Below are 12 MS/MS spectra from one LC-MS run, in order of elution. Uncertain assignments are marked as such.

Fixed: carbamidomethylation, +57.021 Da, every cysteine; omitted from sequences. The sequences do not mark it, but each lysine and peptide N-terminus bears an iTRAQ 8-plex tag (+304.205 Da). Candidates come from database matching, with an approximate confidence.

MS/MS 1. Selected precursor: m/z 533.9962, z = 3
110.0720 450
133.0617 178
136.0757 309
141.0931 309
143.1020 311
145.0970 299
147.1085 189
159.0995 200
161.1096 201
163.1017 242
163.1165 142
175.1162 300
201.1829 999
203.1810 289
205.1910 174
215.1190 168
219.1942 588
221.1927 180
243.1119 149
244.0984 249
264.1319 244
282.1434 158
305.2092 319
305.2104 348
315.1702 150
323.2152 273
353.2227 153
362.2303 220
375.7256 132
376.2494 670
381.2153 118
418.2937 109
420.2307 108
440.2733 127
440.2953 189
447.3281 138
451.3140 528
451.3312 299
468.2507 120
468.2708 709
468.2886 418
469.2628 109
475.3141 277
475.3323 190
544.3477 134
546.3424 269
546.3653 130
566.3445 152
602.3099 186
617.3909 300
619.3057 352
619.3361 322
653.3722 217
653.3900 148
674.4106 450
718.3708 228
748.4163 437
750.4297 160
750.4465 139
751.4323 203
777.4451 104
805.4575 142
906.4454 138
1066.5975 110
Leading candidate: unidentified
Neutral mass: 1598.967 Da

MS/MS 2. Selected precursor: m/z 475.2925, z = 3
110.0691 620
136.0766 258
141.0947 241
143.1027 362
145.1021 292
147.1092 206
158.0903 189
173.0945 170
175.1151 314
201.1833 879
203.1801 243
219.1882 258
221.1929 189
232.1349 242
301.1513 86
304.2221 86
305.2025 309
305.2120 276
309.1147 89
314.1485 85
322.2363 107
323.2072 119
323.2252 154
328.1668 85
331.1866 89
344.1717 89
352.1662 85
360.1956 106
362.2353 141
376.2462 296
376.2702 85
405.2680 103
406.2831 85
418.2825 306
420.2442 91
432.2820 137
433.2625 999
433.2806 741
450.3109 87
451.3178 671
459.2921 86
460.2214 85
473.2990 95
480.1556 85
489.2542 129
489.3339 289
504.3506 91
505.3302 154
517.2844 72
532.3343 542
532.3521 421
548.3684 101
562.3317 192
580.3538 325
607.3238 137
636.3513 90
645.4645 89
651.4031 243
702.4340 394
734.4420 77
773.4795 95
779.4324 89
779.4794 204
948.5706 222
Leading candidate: QVLGAAEK (confidence 75%)
Neutral mass: 1422.856 Da
Peak annotations: b1 at 433.2625; y1 at 451.3178; b2 at 532.3343; b4 at 702.4340; y2 at 580.3538; cleaved tag at 305.2120; y3 at 651.4031; a1 at 405.2680; b5 at 773.4795; a2 at 504.3506

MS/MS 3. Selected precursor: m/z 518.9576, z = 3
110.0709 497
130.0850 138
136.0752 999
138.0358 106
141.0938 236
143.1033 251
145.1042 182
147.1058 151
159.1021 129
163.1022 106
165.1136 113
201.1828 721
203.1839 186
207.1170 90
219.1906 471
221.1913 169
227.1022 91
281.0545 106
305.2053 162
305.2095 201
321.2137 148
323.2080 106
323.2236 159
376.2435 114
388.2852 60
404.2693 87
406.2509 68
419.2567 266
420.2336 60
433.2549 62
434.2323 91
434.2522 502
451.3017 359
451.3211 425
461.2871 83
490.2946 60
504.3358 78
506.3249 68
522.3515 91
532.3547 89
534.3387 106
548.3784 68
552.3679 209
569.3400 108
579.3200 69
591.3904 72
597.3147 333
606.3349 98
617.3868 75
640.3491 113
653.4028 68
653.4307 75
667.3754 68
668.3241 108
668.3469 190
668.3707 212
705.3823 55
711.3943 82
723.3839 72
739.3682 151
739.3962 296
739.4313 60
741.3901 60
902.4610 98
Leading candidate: EYAAYTTK (confidence 90%)
Theoretical neutral mass: 1553.8551 Da | Species: Arachis hypogaea | Neutral mass: 1553.851 Da | Order taken from the database: none
Peak annotations: Y immonium at 136.0752; b1 at 434.2522; y1 at 451.3211; b2 at 597.3147; b4 at 739.3962; y2 at 552.3679; cleaved tag at 305.2095; b3 at 668.3469; a3 at 640.3491; b5 at 902.4610; a4 at 711.3943; y3 at 653.4028

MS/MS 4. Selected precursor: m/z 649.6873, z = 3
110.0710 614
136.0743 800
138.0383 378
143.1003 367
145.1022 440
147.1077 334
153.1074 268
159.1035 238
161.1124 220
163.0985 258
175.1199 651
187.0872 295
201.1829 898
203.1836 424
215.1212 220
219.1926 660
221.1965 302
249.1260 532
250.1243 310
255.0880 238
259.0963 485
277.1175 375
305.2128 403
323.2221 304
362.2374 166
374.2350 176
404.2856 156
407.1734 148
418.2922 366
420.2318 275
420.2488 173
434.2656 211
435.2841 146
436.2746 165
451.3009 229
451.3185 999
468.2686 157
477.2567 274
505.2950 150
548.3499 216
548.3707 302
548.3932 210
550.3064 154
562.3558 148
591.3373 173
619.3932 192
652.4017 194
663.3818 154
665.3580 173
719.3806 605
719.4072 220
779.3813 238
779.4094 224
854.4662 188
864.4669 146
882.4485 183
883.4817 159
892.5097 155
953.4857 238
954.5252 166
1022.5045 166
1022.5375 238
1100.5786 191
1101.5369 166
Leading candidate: DGIEYAFVEAPK (confidence 65%)
Neutral mass: 1946.040 Da
Peak annotations: y1 at 451.3185; Y immonium at 136.0743; b4 at 719.3806; cleaved tag at 305.2128; y2 at 548.3707; b1 at 420.2318; b2 at 477.2567; b6 at 953.4857; b5 at 882.4485; a3 at 562.3558

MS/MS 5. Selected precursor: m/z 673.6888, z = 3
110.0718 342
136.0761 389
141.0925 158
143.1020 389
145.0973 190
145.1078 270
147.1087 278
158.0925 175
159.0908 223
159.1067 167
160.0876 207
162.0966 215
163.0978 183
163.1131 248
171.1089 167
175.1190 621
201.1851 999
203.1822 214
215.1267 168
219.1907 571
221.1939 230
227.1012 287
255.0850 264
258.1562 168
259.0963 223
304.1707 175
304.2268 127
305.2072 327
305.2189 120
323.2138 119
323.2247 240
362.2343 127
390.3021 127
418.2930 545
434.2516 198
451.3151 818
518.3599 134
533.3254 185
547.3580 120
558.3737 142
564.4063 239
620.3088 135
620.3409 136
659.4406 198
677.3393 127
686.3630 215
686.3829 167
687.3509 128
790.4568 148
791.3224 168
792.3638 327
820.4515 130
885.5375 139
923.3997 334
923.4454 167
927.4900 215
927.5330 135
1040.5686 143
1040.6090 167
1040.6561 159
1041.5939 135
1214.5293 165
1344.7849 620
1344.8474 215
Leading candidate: GEEGNMFSGLELK (confidence 45%)
Neutral mass: 2018.045 Da
Peak annotations: y1 at 451.3151; y2 at 564.4063; b3 at 620.3088; b1 at 362.2343; b4 at 677.3393

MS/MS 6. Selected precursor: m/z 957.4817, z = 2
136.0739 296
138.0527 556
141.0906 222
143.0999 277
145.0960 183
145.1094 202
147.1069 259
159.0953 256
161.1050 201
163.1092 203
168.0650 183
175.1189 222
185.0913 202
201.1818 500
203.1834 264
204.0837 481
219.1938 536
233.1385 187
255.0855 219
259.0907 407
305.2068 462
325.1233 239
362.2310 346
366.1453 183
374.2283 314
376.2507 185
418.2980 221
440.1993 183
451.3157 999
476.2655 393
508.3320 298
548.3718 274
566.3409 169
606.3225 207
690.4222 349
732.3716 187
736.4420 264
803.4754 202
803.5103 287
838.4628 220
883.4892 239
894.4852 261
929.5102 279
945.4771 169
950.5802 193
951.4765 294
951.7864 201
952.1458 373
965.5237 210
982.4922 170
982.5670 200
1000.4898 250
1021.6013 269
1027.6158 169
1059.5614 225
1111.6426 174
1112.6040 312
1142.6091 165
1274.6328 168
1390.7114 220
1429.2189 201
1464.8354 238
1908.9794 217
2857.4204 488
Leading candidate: not identified
Neutral mass: 1912.949 Da

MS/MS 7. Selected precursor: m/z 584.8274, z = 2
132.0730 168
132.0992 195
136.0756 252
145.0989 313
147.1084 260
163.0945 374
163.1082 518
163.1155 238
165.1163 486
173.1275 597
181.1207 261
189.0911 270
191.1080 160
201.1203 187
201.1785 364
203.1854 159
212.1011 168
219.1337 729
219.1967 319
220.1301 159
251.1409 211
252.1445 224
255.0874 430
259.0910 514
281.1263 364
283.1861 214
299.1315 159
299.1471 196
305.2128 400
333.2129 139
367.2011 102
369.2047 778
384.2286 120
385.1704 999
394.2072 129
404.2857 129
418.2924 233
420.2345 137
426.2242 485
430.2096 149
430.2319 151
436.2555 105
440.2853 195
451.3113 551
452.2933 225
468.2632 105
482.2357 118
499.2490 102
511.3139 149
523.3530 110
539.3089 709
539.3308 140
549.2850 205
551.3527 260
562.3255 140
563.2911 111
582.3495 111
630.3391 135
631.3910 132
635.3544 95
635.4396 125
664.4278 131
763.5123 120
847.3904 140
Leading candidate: unidentified
Neutral mass: 1167.640 Da

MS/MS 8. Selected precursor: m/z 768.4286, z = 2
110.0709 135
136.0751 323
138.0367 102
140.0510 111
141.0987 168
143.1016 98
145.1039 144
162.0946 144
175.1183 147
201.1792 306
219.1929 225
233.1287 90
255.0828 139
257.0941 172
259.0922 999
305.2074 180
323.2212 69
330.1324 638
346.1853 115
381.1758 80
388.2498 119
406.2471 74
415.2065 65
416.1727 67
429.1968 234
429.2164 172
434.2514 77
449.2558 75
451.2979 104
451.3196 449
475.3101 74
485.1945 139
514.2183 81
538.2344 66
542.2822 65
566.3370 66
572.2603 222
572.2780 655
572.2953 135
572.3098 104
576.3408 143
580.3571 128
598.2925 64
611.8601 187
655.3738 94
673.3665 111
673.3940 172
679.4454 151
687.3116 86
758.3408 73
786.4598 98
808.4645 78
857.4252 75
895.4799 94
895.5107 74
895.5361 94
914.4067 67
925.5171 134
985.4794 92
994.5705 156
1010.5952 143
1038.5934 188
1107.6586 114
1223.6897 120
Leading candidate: none found
Neutral mass: 1534.843 Da

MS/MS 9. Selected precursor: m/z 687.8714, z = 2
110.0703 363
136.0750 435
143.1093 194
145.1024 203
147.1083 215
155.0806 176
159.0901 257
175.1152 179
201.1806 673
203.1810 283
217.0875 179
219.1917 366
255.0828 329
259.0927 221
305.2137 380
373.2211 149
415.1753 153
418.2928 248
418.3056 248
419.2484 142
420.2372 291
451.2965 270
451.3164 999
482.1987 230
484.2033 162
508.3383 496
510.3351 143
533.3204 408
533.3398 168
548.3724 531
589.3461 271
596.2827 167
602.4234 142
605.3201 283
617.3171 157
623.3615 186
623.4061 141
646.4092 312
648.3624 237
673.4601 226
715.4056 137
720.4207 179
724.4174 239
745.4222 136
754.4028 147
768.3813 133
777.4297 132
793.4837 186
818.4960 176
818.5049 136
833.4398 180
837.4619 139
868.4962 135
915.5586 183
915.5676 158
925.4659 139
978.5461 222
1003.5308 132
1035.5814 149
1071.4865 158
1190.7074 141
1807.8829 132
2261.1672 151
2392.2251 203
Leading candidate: no confident match
Neutral mass: 1373.728 Da

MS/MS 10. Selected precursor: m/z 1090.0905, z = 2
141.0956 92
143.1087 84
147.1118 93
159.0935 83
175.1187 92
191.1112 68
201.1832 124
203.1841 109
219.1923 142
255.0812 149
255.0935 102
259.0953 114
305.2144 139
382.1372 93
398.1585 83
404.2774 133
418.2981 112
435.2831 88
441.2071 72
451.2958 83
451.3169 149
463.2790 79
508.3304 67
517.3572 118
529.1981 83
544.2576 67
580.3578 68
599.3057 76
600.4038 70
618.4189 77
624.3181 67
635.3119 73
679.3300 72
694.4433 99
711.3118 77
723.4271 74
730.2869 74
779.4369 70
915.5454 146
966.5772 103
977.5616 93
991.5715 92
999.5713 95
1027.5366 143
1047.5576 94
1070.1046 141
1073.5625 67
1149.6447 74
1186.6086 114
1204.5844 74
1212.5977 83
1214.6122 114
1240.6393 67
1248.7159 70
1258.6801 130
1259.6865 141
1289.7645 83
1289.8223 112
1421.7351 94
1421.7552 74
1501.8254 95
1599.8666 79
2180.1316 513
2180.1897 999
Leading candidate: unknown
Neutral mass: 2178.166 Da

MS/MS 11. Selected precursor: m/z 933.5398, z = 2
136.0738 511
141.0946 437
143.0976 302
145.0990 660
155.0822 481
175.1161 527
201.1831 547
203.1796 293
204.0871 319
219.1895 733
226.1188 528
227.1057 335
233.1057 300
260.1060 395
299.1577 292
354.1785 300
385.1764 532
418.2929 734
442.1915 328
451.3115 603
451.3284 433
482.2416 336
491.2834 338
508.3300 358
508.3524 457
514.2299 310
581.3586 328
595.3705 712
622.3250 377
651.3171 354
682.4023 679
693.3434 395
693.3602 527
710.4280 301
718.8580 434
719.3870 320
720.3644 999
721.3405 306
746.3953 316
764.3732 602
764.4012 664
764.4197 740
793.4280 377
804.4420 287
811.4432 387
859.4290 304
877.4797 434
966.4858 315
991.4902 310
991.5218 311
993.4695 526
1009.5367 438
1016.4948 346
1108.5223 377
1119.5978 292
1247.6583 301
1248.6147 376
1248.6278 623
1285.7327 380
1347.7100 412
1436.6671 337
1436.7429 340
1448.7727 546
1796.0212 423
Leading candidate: LYETALVVAQEAVR (confidence 35%)
Neutral mass: 1865.065 Da
Peak annotations: b1 at 418.2929; a3 at 682.4023; y13 at 1448.7727; y1 at 175.1161; Y immonium at 136.0738; b4 at 811.4432; y12 at 1285.7327; b4-H2O at 793.4280; b2 at 581.3586

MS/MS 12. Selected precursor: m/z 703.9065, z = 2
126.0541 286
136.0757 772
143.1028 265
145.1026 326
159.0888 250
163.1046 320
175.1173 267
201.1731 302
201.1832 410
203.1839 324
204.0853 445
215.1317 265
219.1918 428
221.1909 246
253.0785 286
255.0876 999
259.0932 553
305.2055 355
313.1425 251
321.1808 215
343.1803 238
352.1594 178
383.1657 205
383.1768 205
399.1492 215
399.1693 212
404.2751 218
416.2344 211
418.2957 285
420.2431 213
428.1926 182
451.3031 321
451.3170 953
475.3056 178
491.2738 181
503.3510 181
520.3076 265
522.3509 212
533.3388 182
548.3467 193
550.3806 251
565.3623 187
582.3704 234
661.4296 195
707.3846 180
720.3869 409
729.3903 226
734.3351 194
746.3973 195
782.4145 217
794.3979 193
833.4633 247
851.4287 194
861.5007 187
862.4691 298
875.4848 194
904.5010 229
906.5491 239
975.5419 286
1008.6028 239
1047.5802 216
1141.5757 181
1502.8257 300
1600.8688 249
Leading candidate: unassigned
Neutral mass: 1405.798 Da

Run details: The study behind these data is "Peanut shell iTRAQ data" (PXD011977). Sample organism: Arachis hypogaea. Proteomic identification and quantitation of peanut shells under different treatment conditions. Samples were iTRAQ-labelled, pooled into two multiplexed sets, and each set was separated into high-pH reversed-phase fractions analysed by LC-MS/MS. The sample: run type: fraction series; material: shell; extract: high-pH reversed-phase peptide fraction; itraq channels: mixed treatment conditions. The proteins had been digested by trypsin. Tandem mass spectra were obtained on TripleTOF 5600.